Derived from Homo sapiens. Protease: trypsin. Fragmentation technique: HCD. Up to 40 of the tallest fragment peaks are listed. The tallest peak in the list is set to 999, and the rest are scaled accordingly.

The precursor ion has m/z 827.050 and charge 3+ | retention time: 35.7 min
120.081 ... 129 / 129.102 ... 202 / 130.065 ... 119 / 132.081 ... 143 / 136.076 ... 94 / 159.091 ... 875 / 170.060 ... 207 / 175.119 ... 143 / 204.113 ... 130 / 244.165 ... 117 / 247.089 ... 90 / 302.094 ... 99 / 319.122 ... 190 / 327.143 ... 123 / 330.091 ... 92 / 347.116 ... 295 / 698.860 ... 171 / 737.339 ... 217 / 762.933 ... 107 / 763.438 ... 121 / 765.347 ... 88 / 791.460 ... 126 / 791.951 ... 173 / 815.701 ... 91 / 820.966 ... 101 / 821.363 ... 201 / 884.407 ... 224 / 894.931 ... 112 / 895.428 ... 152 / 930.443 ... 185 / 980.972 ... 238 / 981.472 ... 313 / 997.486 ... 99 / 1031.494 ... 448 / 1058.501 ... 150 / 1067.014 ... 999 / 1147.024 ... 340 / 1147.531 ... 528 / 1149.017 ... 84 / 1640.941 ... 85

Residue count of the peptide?
20 residues long.

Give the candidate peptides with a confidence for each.
WC(cam)ATTANYDRDKLFGFC(cam)PTR 99%

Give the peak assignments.
1067.014 [y18^2+], 159.091 [immonium W], 1147.531 [y19^2+ isotope], 1031.494 [y17^2+], 1147.024 [y19^2+], 981.472 [y16^2+ isotope], 347.116 [b2], 980.972 [y16^2+], 884.407 [y7], 737.339 [y6], 821.363 [precursor-NH3^3+], 319.122 [a2], 930.443 [y15^2+], 698.860 [y11^2+], 895.428 [y14^2+ isotope], 1058.501 [y18-NH3^2+], 175.119 [y1], 120.081 [immonium F], 894.931 [y14^2+], 997.486 [y8], 136.076 [immonium Y]

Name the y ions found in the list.
y1, y6, y7, y8, y11, y14, y15, y16, y17, y18 and y19.

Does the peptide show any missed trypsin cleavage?
2, C-terminal to R10 and K12.